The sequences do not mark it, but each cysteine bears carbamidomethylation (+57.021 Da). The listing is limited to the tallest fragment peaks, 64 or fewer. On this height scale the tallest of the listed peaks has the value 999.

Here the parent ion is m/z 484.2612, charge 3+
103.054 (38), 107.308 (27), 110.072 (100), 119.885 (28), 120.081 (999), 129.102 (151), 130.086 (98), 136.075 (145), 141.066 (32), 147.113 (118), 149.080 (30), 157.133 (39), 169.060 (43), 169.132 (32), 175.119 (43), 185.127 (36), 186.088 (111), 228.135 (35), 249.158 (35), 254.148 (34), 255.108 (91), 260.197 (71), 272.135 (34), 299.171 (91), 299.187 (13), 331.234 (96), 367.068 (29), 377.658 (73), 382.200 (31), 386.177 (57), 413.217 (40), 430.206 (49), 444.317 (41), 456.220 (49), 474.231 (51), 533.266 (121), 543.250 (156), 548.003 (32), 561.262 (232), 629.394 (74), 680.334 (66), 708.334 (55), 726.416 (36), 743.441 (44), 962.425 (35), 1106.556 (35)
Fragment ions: 120.081: imm. F | 129.102: y1-H2O | 130.086: y1-NH3 | 147.113: y1 | 157.133: internal LA-CO | 185.127: internal LA | 186.088: internal NA | 228.135: internal NL | 255.108: b2-NH3 | 260.197: y2 | 272.135: b2 | 299.171: internal ANL | 331.234: y3 | 413.217: internal NANL | 444.317: y4 | 456.220: b4-H2O | 474.231: b4 | 533.266: a5 | 543.250: b5-H2O | 561.262: b5 | 629.394: y6 | 680.334: a6 | 708.334: b6 | 726.416: y7-NH3 | 743.441: y7
Proposed sequence: DRTTSFNANLALK
Posterior probability: 0.99
Runners-up: none
Mods: none; Elemental formula: C62H103N19O21; Calculated monoisotopic mass: 1449.7576 Da; Precursor mass error: +2.9 ppm; Observed mass: 1449.762 Da; Residues whose order the peaks leave open: D1-R2, A8-N9

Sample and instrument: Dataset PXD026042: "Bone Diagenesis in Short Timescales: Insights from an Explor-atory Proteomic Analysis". Origin (species): Rattus rattus. Proteolysis: trypsin. Instrument = Q Exactive HF.